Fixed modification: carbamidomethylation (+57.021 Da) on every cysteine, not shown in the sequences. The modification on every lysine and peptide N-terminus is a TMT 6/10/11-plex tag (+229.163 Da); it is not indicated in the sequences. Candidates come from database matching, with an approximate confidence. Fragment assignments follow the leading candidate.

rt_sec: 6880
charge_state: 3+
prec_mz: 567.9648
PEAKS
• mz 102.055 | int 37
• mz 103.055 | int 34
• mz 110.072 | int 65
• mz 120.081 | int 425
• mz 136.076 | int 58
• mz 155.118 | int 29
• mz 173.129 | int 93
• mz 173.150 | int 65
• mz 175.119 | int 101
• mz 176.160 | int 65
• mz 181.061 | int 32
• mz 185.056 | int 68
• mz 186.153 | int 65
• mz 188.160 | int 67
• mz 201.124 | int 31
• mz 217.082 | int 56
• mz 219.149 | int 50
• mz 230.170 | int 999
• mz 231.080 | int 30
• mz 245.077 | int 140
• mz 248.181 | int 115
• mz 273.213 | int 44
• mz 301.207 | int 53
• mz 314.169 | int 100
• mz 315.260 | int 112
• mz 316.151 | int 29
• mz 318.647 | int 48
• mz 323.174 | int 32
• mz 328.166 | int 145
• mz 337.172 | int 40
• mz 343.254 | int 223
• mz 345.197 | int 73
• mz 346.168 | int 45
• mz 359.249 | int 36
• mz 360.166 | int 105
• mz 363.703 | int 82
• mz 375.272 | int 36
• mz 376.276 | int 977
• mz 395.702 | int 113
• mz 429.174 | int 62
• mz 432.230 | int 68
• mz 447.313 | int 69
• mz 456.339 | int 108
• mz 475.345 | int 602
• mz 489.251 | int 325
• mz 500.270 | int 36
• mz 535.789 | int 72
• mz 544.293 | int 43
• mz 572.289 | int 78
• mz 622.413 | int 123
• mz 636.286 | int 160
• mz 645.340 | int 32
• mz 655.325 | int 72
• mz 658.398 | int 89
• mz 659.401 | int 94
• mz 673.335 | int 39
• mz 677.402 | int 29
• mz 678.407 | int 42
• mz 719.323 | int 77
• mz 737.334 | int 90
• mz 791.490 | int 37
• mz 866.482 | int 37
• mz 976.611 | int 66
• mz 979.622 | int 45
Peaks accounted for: 376.276 -> y1; 475.345 -> y2; 622.413 -> y3; 866.482 -> y5; 345.197 -> b1; 432.230 -> b2; 489.251 -> b3; 636.286 -> b4; 737.334 -> b5; 359.249 -> y1-NH3; 572.289 -> b4-CH4SO; 673.335 -> b5-CH4SO; 719.323 -> b5-H2O; 173.129 -> internal-TV-CO; 201.124 -> internal-TV; 217.082 -> internal-DE-CO; 245.077 -> internal-DE; 316.151 -> internal-TVD; 102.055 -> E immonium; 120.081 -> F immonium; 230.170 -> cleaved tag
Likeliest peptide: DSGM(ox)TVDEFVK
Certainty: high, 99%
PTMs: oxidation on M4
Elemental formula: C68[13C]8H122N14[15N]2O25S
Theoretical neutral mass: 1700.8697 Da
Matched intensity: 61%
Bond coverage: 9 of 10
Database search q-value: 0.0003
Residues whose order the peaks leave open: D7-E8

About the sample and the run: The sample was taken from Emiliania huxleyi. The enzyme used for digestion was trypsin. Fragment spectra were generated by HCD and measured on Q Exactive HF.